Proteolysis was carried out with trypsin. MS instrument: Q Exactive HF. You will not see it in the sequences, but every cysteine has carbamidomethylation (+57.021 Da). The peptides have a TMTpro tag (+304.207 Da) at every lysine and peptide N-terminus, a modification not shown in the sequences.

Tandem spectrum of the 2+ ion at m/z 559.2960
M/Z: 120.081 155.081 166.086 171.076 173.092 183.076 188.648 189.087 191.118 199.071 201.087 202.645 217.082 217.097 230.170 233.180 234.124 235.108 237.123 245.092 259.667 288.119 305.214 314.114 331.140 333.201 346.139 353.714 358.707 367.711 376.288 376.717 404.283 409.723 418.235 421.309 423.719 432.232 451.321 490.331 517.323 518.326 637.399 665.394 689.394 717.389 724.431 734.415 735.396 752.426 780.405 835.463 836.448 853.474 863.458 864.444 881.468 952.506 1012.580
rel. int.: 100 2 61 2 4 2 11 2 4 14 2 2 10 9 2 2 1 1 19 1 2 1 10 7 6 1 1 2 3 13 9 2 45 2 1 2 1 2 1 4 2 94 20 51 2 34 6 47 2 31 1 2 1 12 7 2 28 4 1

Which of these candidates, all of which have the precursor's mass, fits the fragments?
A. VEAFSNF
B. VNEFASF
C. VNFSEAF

Selected: C, VNFSEAF. A count of matched b and y ions gives 3 for A, 4 for B and 8 for C.

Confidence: high, 99%
Fragment annotation: 120.08 (immonium F) | 518.33 (b2) | 166.09 (y1) | 665.39 (b3) | 734.42 (b4-H2O) | 404.28 (b1) | 752.43 (b4) | 881.47 (b5) | 637.40 (a3) | 237.12 (y2) | 199.07 (int SE-H2O) | 853.47 (a5) | 217.08 (int SE) | 305.21 (whole tag) | 376.29 (a1) | 217.10 (int FS-H2O) | 863.46 (b5-H2O) | 724.43 (a4) | 952.51 (b6) | 490.33 (a2) | 173.09 (int EA-CO) | 189.09 (int SE-CO) | 864.44 (b5-NH3) | 201.09 (int EA) | 183.08 (int EA-H2O) | 735.40 (b4-NH3) | 288.12 (int SEA) | 235.11 (int FS)